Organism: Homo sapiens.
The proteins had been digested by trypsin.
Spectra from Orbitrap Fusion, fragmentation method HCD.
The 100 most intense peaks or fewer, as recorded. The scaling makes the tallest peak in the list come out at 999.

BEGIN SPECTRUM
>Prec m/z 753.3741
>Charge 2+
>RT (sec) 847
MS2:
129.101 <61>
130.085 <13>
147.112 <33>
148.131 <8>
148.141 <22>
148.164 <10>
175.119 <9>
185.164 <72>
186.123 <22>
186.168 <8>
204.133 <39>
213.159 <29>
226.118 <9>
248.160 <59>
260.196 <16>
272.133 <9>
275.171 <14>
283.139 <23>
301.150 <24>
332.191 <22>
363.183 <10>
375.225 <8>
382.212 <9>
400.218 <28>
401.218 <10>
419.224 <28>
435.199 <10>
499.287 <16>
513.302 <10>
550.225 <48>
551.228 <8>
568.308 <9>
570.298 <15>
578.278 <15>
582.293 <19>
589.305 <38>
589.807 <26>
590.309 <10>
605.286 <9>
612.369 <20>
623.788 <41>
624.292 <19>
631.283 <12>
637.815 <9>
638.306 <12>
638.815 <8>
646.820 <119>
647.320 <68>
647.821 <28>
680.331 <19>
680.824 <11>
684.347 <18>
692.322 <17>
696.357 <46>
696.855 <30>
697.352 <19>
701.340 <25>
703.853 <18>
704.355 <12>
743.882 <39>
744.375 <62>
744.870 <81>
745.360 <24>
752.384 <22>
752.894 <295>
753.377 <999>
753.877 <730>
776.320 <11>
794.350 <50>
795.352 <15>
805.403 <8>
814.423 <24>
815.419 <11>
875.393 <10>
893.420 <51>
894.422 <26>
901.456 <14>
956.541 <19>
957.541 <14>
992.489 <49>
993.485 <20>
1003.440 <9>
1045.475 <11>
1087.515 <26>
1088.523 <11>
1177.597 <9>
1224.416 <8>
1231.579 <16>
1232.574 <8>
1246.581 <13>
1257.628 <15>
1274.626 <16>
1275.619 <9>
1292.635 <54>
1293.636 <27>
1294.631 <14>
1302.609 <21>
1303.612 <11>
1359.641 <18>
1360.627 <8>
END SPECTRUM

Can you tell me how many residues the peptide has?
It has 15 residues.

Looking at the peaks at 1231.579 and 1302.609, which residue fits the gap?
Gap: 71.030 | Match: alanine (A) | Residue mass: 71.037

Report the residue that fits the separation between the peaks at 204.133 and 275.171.
Delta = 71.038; match: alanine (A) (residue mass 71.037).

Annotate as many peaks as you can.
y1-H2O 129.101, y1-NH3 130.085, y1 147.112, y2-H2O 186.123, y2 204.133, b2 272.133, y3 275.171, y4 332.191, y5 419.224, b5 570.298, y7 605.286, y8 692.322, b6 701.340, p-H2O++ 744.375, p-H2O++ iso1 744.870, y9 805.403, b7 814.423, b7 iso1 815.419, b8 901.456, b10 1087.515, b10 iso1 1088.523, b12 1231.579, b12 iso1 1232.574, b13 1302.609, b13 iso1 1303.612, b14 1359.641

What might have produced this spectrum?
{"RDQAVMISGESGAGK": 0.99}